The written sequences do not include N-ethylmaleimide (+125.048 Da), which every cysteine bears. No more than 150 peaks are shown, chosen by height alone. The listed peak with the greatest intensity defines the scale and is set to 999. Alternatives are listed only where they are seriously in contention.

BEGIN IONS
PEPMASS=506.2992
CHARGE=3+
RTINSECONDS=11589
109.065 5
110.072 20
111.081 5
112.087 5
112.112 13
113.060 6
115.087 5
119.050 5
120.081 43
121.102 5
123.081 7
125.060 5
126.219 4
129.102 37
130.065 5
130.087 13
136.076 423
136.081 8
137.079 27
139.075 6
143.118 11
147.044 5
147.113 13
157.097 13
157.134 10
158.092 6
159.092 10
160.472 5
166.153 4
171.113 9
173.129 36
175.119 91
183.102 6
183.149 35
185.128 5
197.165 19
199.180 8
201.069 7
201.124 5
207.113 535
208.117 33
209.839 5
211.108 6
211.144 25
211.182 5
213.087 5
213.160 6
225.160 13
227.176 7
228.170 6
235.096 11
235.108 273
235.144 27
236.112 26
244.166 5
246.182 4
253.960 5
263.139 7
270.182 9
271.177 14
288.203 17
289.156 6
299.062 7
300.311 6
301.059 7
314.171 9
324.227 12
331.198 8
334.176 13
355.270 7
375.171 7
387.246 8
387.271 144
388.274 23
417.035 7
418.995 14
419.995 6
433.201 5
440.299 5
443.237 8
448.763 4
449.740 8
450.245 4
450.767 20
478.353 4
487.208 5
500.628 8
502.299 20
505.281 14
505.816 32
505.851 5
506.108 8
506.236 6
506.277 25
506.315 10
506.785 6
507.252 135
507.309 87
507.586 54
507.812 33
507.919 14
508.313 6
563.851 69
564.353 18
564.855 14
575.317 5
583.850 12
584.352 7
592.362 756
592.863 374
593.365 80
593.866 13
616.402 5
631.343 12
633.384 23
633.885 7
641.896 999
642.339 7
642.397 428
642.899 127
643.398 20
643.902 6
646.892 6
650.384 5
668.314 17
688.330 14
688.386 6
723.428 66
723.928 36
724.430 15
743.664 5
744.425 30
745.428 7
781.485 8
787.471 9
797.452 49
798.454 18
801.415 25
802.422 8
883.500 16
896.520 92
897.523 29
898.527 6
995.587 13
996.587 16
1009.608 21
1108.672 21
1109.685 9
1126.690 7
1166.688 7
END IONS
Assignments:
  641.896 y11(2+)
  592.362 y10(2+)
  207.113 a2
  642.397 y11(2+)+i
  136.076 imm. Y
  592.863 y10(2+)+i
  235.108 b2
  387.271 y3
  642.899 y11(2+)+2i
  175.119 y1
  593.365 y10(2+)+2i
  563.851 y9(2+)
  723.428 y12(2+)
  129.102 internal-VG-28
  723.928 y12(2+)+i
  208.117 a2+i
  744.425 y6
  137.079 imm. Y+i
  235.144 internal-YV-28
  236.112 b2+i
  633.384 y11-17(2+)
  388.274 y3+i
  502.299 y4
  450.767 y7(2+)
  643.398 y11(2+)+3i
  564.353 y9(2+)+i
  288.203 y2
  996.587 y8-17
  883.500 y7-17
  724.430 y12(2+)+2i
  564.855 y9(2+)+2i
  271.177 y2-17
  593.866 y10(2+)+3i
  157.097 internal-VG
  334.176 b3
  583.850 y10-17(2+)
  631.343 y5
  143.118 internal-GL-28
  171.113 internal-GL
  270.182 internal-VGL
  500.628 parent-17(3+)
  199.180 internal-LL-28
  227.176 internal-LL
  584.352 y10-17(2+)+i
  263.139 internal-YV
  745.428 y6+i
  1126.690 y9
  633.885 y11-17(2+)+i
  1166.688 y10-17
  158.092 y1-17
  213.160 internal-VL
  112.087 imm. R-17
  440.299 internal-GLLR
Call: AYVGLLRLEDVLR - confident
Chemical formula: C69H117N19O19
Theoretical neutral mass: 1515.8773 Da
Mass error: -1.0 ppm
Intensity explained: 78%
Backbone bonds with an ion: 11 of 12
Taxon: Drosophila melanogaster
Neutral mass: 1515.876 Da
Residues whose order the peaks leave open: none

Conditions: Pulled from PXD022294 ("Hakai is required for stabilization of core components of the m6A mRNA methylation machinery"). In terms of species, the sample is from Drosophila melanogaster. The sample: strain: S2R+; material: cells; genotype: control knockdown (lacZ dsRNA). The digest was prepared with trypsin. Spectra were recorded on Q Exactive Plus using HCD fragmentation.